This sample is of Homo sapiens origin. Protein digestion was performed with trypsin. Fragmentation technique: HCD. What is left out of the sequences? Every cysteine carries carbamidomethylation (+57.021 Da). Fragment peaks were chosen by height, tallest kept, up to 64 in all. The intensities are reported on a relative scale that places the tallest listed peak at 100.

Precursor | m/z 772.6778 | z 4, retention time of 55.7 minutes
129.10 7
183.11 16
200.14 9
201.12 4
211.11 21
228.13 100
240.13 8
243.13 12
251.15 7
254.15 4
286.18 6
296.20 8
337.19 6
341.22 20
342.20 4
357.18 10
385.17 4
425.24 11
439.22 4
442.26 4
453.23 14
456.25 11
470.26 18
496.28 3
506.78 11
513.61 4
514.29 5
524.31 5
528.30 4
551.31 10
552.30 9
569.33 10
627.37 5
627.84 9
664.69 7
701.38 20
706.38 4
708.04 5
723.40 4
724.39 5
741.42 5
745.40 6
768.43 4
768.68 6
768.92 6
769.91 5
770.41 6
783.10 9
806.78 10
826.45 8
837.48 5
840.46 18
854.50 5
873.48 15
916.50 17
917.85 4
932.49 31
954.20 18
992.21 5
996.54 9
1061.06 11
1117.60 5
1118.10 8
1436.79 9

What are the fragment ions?
337.19 → y(6)++
506.78 → y(9)++
627.84 → y(11)++
701.38 → y(12)++
769.91 → y(13)++
513.61 → y(13)+++
826.45 → y(14)++
551.31 → y(14)+++
932.49 → y(16)++
996.54 → y(17)++
664.69 → y(17)+++
1061.06 → y(18)++
1117.60 → y(19)++
745.40 → y(19)+++
783.10 → y(20)+++
806.78 → y(21)+++
840.46 → y(22)+++
873.48 → y(23)+++
916.50 → y(24)+++
954.20 → y(25)+++
992.21 → y(26)+++
228.13 → b(2)
341.22 → b(3)
470.26 → b(4)
569.33 → b(5)
741.42 → b(7)
854.50 → b(8)
1436.79 → b(13)
211.11 → b(2)-NH3
453.23 → b(4)-NH3
552.30 → b(5)-NH3
723.40 → b(7)-H2O
724.39 → b(7)-NH3
837.48 → b(8)-NH3
200.14 → a(2)
768.43 → p-NH3++++
183.11 → VT-H2O internal
201.12 → VT internal
243.13 → LE internal
251.15 → IH internal
286.18 → TAL internal
342.20 → LEV internal
357.18 → NLE internal
456.25 → NLEV internal
768.68 → p-NH3++++ M+1
768.92 → p-NH3++++ M+2
770.41 → y(13)++ M+1
1118.10 → y(19)++ M+1

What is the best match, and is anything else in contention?
LNLEVTALIEKPDIHFLEPLESGRPTR
Confidence in the match: firm

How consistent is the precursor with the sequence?
The computed m/z is 772.6764; the error is therefore +1.8 ppm.